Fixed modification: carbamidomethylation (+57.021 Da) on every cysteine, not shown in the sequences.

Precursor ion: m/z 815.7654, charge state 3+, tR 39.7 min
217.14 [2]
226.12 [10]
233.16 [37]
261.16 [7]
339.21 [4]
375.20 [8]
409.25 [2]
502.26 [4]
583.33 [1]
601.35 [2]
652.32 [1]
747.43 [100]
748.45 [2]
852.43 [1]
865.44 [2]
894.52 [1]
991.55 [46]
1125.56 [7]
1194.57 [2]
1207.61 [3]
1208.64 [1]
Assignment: IFNLDLSHNALTDPFPQLYVK (fairly confident, 90%)
Modified residues: none; Formula: C115H173N27O32; Theoretical neutral mass: 2444.2740 Da; Bonds covered: 7 of 20; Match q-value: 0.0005; Taxon: Corchorus olitorius; Order not shown by the fragments: I1-F2, L4-L6, S7-A10, T12-D13, P14-F15, P16-K21
Annotated peaks:
- 747.43: y6
- 991.55: y8
- 1207.61: y10
- 865.44: y15^2+
- 261.16: b2
- 375.20: b3
- 1125.56: b10
- 233.16: a2
- 226.12: internal PQ
- 502.26: internal PQLY

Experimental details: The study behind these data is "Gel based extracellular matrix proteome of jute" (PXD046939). The material is from Corchorus olitorius. The sample: strain: O-4; material: seedling. Proteins were subjected to digestion with trypsin. MS instrument: TripleTOF 6600.